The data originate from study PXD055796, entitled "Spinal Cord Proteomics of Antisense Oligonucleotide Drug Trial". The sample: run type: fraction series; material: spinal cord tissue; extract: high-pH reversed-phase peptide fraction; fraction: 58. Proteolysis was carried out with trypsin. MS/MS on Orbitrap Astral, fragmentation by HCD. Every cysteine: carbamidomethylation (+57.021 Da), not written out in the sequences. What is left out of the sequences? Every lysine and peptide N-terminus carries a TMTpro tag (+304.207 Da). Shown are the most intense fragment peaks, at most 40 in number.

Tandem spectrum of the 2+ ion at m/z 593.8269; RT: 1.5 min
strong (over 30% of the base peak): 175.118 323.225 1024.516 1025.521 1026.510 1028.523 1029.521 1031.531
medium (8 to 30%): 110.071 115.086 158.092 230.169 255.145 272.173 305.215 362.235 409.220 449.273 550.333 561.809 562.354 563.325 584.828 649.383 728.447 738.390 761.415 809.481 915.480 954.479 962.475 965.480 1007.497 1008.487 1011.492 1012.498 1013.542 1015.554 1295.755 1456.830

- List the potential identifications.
  GSPASGPGPR
ID confidence: 99%
Alternatives: n/a

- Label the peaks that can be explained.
  158.092 y1-NH3, 175.118 y1, 255.145 y2-NH3, 272.173 y2, 305.215 whole tag, 362.235 b1, 409.220 y4-NH3, 449.273 b2, 584.828 prec-H2O^2+, 738.390 y8, 761.415 b6, 915.480 b8